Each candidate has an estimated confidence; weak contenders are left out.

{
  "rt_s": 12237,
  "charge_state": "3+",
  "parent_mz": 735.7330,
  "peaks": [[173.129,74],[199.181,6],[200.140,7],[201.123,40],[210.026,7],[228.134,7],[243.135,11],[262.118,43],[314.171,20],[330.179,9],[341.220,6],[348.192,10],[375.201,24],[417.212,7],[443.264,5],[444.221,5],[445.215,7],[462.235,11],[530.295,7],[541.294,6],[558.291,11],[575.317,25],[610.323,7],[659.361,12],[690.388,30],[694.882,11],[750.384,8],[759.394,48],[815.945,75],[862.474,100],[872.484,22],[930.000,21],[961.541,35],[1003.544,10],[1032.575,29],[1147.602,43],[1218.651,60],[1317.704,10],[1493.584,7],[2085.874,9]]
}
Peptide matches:
1. SLFNIIEAVADAVTASQATKR: firm
Modifications: none; Chemical formula: C96H161N27O32; Matched intensity: 90%; Backbone bonds with an ion: 13 of 20; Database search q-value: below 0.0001; Organism: Caenorhabditis elegans; Precursor neutral mass: 2204.177 Da; Residues the ladder does not order: S1-L2, T14-A15, S16-R21
Interpreted peaks:
ion	m/z
y6	690.39
y8	862.47
y9	961.54
y10	1032.58
y11	1147.60
y12	1218.65
y13	1317.70
y13^2+	659.36
y14^2+	694.88
y15^2+	759.39
y16^2+	815.95
y17^2+	872.48
b2	201.12
b3	348.19
b4	462.24
b5	575.32
y15-18^2+	750.38
b3-18	330.18
b4-18	444.22
b4-17	445.22
b5-17	558.29
a2	173.13
int(NI-28)	200.14
int(NI)	228.13
int(IE)	243.14
int(FN)	262.12
int(IEA)	314.17
int(NII)	341.22
int(LFN)	375.20

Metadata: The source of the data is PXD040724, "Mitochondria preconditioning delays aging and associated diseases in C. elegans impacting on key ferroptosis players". The specimen is from Caenorhabditis elegans. The study asks whether mild iron depletion, through frataxin silencing or the iron chelator bipyridine, protects C. elegans against hypoxia-, age- and proteotoxicity-induced neuromuscular decline, possibly by counteracting ferroptosis. Proteomics of worm lysates was used to examine the mechanism. Sample conditions: material: whole worms; extract: tryptic digest of worm lysate. Proteins were digested with trypsin. The mass spectrometer used for acquisition was Q Exactive.